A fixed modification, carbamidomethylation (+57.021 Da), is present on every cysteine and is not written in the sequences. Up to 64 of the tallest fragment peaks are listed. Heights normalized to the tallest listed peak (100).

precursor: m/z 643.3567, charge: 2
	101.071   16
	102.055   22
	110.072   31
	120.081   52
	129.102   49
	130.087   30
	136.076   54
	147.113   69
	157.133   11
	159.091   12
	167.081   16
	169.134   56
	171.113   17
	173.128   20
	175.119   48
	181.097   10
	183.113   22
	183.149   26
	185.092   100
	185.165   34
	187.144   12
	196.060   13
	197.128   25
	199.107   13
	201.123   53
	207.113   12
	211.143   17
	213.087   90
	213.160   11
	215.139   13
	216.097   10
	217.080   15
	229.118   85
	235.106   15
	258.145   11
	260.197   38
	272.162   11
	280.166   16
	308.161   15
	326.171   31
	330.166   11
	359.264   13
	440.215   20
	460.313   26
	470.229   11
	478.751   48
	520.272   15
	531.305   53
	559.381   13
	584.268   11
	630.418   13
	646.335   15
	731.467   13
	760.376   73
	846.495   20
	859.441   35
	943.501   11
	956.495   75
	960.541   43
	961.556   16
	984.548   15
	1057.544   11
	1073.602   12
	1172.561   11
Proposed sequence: DPLNDTAVTVLK (secure)
Formula: C56H96N14O20; Backbone bonds with an ion: 10 of 11; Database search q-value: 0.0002; Protein match: MYOsin heavy chain structural genes (myo-5, Q21000); Position in protein: 599-610; Residues the ladder does not order: D1-P2
Peak identities: [(147.113, "y1"), (260.197, "y2"), (359.264, "y3"), (460.313, "y4"), (559.381, "y5"), (630.418, "y6"), (731.467, "y7"), (846.495, "y8"), (960.541, "y9"), (213.087, "b2"), (326.171, "b3"), (440.215, "b4"), (129.102, "y1-H2O"), (130.087, "y1-NH3"), (943.501, "y9-NH3"), (308.161, "b3-H2O"), (185.092, "a2"), (272.162, "int TAV")]

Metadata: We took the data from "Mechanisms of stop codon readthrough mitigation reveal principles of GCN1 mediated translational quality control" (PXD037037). The study's record names Caenorhabditis elegans and Homo sapiens. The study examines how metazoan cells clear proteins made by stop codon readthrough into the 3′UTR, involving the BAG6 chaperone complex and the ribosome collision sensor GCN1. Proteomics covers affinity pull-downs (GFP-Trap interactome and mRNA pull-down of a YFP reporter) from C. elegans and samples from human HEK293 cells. Worm lysates were used for GFP-Trap or UV-crosslinked biotinylated-probe mRNA pull-down. Bound proteins were digested on-bead with the iST kit (trypsin) and measured label-free on a Q Exactive HF. The proteins were cleaved with trypsin. Instrument = Q Exactive HF; fragmentation = HCD.